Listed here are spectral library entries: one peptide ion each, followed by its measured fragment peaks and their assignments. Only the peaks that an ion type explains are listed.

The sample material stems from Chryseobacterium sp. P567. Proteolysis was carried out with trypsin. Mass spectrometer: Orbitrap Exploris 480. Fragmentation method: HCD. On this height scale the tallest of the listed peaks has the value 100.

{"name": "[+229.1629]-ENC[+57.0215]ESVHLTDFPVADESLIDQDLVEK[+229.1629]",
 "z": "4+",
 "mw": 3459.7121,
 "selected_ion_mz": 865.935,
 "moz": [1085.483, 1080.991, 1080.489, 1075.583, 1071.985, 1071.483, 1036.973, 972.953, 972.452, 960.554, 948.427, 915.439, 914.939, 879.922, 879.420, 832.495, 830.386, 829.885, 781.861, 781.360, 717.469, 707.827, 604.386, 599.790, 543.247, 505.318, 383.192, 376.276, 359.119, 244.092, 230.170, 120.081, 110.071],
 "RelativeIntensity": [10, 25, 17, 27, 48, 24, 12, 33, 18, 10, 18, 26, 19, 46, 37, 26, 16, 14, 100, 79, 34, 56, 64, 15, 26, 100, 16, 56, 19, 13, 20, 14, 14],
 "assignment": ["b7", "b17++ M+1", "b17++", "y7", "b17-NH3++", "b17-H2O++", "b16++", "b15++ M+1", "b15++", "y6", "b6", "b14++ M+1", "b14++", "b13++ M+1", "b13++", "y5", "b12++ M+1", "b12++", "b11++ M+1", "b11++", "y4", "b10++", "y3", "b8++", "b7++", "y2", "internal PVAD", "y1", "internal DQD", "internal DQ", "intact tag", "Imm-F", "Imm-H"]}
Chance of being right: 0.99

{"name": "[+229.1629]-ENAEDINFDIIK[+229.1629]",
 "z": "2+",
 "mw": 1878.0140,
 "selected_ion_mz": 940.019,
 "moz": [1390.672, 1277.583, 1091.664, 1016.491, 1015.489, 978.581, 901.445, 864.538, 788.361, 717.468, 673.335, 645.342, 602.443, 544.292, 516.297, 489.360, 473.256, 376.275, 359.213, 331.217, 230.170, 120.081],
 "RelativeIntensity": [10, 38, 22, 22, 21, 18, 26, 13, 92, 19, 29, 10, 63, 18, 15, 40, 26, 100, 36, 16, 96, 11],
 "assignment": ["b10", "b9", "y7", "b7 M+1", "b7", "y6", "b6", "y5", "b5", "y4", "b4", "a4", "y3", "b3", "a3", "y2", "b2", "y1", "b1", "a1", "intact tag", "Imm-F"]}
Chance of being right: 0.99

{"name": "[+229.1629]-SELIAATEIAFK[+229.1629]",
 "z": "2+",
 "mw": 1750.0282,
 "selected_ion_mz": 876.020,
 "moz": [1375.770, 1305.811, 1228.700, 1192.721, 1157.660, 1079.629, 1044.575, 1026.568, 1008.594, 937.555, 915.535, 867.507, 867.018, 836.508, 814.486, 743.451, 707.466, 672.413, 644.419, 594.382, 559.329, 531.340, 523.344, 446.245, 418.252, 376.276, 317.202, 230.170, 120.081],
 "RelativeIntensity": [9, 17, 22, 27, 24, 59, 36, 16, 34, 28, 14, 9, 22, 22, 46, 62, 30, 65, 13, 57, 86, 15, 52, 65, 15, 74, 22, 100, 36],
 "assignment": ["b11", "y10", "b10", "y9", "b9", "y8", "b8", "b8-H2O", "y7", "y6", "b7", "precursor-NH3++", "precursor-H2O++", "y5", "b6", "b5", "y4", "b4", "a4", "y3", "b3", "a3", "y2", "b2", "a2", "y1", "b1", "intact tag", "Imm-F"]}
Chance of being right: 0.99